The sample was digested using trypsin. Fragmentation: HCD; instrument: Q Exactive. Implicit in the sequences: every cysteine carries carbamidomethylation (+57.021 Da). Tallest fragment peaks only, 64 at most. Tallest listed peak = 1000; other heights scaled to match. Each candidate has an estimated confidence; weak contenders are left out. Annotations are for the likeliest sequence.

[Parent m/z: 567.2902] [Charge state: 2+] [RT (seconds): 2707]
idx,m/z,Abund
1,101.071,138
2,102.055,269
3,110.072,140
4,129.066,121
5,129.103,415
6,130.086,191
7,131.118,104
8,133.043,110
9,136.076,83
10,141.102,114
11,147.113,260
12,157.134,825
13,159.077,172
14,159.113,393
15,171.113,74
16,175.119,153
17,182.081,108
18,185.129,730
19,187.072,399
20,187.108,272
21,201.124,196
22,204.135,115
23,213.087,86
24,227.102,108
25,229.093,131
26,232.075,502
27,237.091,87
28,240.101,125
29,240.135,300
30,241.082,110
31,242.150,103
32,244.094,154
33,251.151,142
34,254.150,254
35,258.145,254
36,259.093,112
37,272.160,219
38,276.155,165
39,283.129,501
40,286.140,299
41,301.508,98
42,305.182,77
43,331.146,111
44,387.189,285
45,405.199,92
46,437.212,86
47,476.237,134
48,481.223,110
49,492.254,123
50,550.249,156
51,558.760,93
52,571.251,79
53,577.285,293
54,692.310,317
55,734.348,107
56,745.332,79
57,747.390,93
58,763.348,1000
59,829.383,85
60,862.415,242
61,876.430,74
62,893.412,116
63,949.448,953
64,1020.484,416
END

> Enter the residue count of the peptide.
The peptide has 11 residues.

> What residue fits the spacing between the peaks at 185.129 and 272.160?
Gap of 87.031 observed, consistent with residue mass 87.032 for serine (S).

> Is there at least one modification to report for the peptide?
No modification to report.

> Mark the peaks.
147.113 (y1), 276.155 (y2), 405.199 (y3), 476.237 (y4), 577.285 (y5), 692.310 (y6), 763.348 (y7), 862.415 (y8), 949.448 (y9), 1020.484 (y10), 185.129 (b2), 272.160 (b3), 129.103 (y1-18), 130.086 (y1-17), 258.145 (y2-18), 387.189 (y3-18), 745.332 (y7-18), 254.150 (b3-18), 157.134 (a2), 159.077 (int AS), 159.113 (int SV-28), 171.113 (int VA), 187.072 (int AD), 187.108 (int SV), 241.082 (int EE-18), 259.093 (int EE), 286.140 (int VAD), 102.055 (E immonium)

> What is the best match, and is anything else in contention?
IASVADTAEEK, 0.99

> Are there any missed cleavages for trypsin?
None were missed.

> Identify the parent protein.
Importin-5 (IPO5, O00410, Homo sapiens), residues 516 to 526; it is shared, with other genes numbering 19.